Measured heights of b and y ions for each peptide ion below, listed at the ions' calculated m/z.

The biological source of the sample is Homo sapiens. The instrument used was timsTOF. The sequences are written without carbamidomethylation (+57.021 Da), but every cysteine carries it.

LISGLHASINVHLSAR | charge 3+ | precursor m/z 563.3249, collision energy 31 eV
292.17;36.47 y5++
333.19;59.77 y3
446.27;55.96 y4
534.30;59.77 y10++
583.33;82.37 y5
602.83;42.14 y11++
621.37;32.71 b6
678.39;51.56 b13++
687.88;64.79 y13++
692.41;67.92 b7
731.40;100.00 y14++
796.44;74.22 y7
909.53;60.40 y8
996.56;13.83 y9
1006.57;29.57 b10
1067.60;15.10 y10

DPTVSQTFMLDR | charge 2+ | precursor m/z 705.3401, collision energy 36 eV
314.13;91.21 b3
403.23;37.60 y3
500.24;80.81 b5
534.27;72.02 y4
681.34;39.21 y5
729.34;34.40 b7
782.39;52.78 y6
910.45;44.80 y7
997.48;100.00 y8
1007.45;38.40 b9
1197.59;75.20 y10

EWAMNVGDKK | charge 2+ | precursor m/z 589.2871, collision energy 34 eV
275.21;18.84 y2
316.13;32.37 b2
387.17;25.12 b3
390.23;48.80 y3
447.26;53.12 y4
546.32;27.54 y5
660.37;63.77 y6
731.32;14.01 b6
791.41;100.00 y7
862.45;63.77 y8
903.37;21.25 b8
1031.46;25.61 b9

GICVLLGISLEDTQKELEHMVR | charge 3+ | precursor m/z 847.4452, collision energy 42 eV
331.14;21.53 b3
405.23;53.47 y3
430.21;35.01 b4
521.28;31.54 y8++
542.29;16.15 y4
543.30;23.46 b5
656.38;18.46 b6
671.33;22.69 y5
784.41;23.84 y6
814.41;27.69 y13++
857.93;24.23 y14++
914.47;26.54 y15++
942.98;40.38 y16++
999.52;47.31 y17++
1000.02;100.00 b18++
1056.06;38.45 y18++
1105.60;27.69 y19++
1155.64;17.31 b11
1270.66;13.07 y10
1385.68;9.61 y11

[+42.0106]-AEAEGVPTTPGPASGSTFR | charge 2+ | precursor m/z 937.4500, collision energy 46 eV
243.10;29.05 b2
314.13;56.64 b3
443.18;50.73 b4
500.20;100.00 b5
599.27;4.43 b6
725.36;26.10 y7
976.48;12.81 y10
1275.63;26.61 y13

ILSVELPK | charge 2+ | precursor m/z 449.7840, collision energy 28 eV
244.17;50.00 y2
357.25;49.34 y3
486.29;91.99 y4
542.32;52.69 b5
585.36;25.34 y5
655.40;30.66 b6
672.39;100.00 y6
785.48;70.02 y7

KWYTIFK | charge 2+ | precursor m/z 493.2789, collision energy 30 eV
294.18;100.00 y2
315.18;47.09 b2
407.27;18.60 y3
478.24;72.66 b3
508.31;56.40 y4
579.29;31.98 b4
671.38;92.43 y5
692.38;82.57 b5
839.45;59.86 b6
857.46;13.37 y6

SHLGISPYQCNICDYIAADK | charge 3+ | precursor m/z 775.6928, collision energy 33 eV
346.69;46.34 b7++
395.20;40.23 b4
404.21;54.25 y4
428.22;77.44 b8++
478.21;44.51 y8++
508.29;31.10 b5
517.30;35.38 y5
572.27;100.00 b10++
595.32;65.23 b6
671.79;81.10 y11++
680.36;40.23 y6
685.83;16.47 b12++
765.85;23.78 b13++
855.44;29.27 b8
865.88;40.84 y14++
904.89;51.81 b15++
955.42;37.21 y8
983.49;59.77 b9
1068.50;46.95 y9
1257.57;21.34 b11
1470.64;49.39 y12

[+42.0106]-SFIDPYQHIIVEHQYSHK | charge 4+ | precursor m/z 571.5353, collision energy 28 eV
505.23;77.88 b4
534.27;64.40 y4
570.79;63.48 y9++
627.34;61.52 y10++
662.33;39.43 y5
695.86;100.00 y11++
799.38;36.55 y6
841.43;83.64 y13++
889.95;63.48 y14++
928.43;31.74 y7
947.47;54.79 y15++
1027.50;22.12 y8

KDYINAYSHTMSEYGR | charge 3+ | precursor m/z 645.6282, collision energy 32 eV
244.13;56.93 b2
395.20;38.40 y3
407.19;55.62 b3
490.72;82.76 y8++
546.76;69.53 b9++
611.28;47.02 y5
705.36;43.70 b6
706.32;55.62 b12++
708.30;68.21 y12++
742.32;33.11 y6
764.85;47.68 y13++
770.84;67.53 b13++
843.37;25.17 y7
846.38;37.74 y14++
903.89;100.00 y15++
955.45;29.81 b8
980.43;49.66 y8
1067.46;51.66 y9

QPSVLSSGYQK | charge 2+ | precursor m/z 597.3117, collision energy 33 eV
438.23;28.96 y3
495.26;55.76 y4
582.29;69.92 y5
669.32;100.00 y6
782.40;38.26 y7
881.47;37.70 y8
968.50;35.52 y9
1065.56;4.92 y10